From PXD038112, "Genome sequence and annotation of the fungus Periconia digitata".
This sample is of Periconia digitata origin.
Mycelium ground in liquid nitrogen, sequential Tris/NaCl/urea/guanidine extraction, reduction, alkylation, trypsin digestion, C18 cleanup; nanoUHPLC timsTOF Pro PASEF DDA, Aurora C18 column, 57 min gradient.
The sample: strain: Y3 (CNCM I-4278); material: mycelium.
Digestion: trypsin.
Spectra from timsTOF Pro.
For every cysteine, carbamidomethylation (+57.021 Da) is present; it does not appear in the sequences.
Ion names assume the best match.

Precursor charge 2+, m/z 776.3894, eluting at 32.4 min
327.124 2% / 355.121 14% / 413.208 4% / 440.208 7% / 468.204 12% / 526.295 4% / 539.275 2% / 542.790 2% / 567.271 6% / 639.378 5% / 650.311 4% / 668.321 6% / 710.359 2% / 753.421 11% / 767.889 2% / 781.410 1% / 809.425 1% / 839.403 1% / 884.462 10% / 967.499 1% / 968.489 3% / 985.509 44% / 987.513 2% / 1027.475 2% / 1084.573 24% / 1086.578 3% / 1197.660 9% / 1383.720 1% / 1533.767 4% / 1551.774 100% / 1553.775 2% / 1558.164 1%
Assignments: y3 413.208, y4 526.295, y5 639.378, y6 753.421, y7 884.462, y8 985.509, y9 1084.573, y9++ 542.790, y10 1197.660, y12 1383.720, b4 355.121, b5 468.204, b6 567.271, b7 668.321, y8-H2O 967.499, y8-NH3 968.489, b7-H2O 650.311, a5 440.208, a6 539.275, precursor 1551.774
Suggested sequence: AN(-17.03)GEIVTMNLIHEK (75%); or another sequence or form (25%)